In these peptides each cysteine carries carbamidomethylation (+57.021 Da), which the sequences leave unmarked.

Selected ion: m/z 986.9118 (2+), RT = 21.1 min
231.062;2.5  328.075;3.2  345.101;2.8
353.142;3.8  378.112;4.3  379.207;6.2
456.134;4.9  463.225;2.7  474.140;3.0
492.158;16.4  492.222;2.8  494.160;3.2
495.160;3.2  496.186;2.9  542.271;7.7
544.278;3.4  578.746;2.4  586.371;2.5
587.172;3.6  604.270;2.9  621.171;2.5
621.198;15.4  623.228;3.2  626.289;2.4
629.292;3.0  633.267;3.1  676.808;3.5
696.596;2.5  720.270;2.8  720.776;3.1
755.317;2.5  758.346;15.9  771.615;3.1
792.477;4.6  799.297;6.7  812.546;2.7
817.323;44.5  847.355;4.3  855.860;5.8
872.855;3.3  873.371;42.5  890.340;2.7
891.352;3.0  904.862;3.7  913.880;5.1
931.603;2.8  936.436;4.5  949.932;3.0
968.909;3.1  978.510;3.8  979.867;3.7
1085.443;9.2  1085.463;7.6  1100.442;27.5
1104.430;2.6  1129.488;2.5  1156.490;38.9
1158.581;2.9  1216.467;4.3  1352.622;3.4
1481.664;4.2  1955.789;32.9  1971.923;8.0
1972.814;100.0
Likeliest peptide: LHQYSEDPDAPVENDDE (90%)
Mods: none
Chemical formula: C82H117N21O36
Theoretical neutral mass: 1971.7970 Da
Mass error: +6.1 ppm
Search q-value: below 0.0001
Protein: HATPase superfamily protein (CCNA_01083, A0A0H3C7A1)
Residues: 173-189
Taxon: Caulobacter vibrioides
Precursor neutral mass: 1971.809 Da
Residues the ladder does not order: L1-Q3, P8-D9, D16-E17
Peak identities:
ion	m/z
y3	378.112
y4	492.158
y5	621.198
y6	720.270
y7	817.323
y10	1100.442
b3	379.207
b4	542.271
b5	629.292
b6	758.346
b7	873.371
b9	1085.463
b10	1156.490
b10++	578.746
b12	1352.622
b12++	676.808
b13	1481.664
b15++	855.860
y4-H2O	474.140
y7-H2O	799.297
b15-NH3++	847.355
b16-NH3++	904.862
precursor	1972.814
int. DD	231.062
int. NDD	345.101

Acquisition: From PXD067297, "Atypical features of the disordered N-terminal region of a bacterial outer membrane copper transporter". Organism: Caulobacter vibrioides NA1000. Sample details: strain: NA1000; medium: PYE. Enzyme used for proteolysis: trypsin. Measured on timsTOF Pro.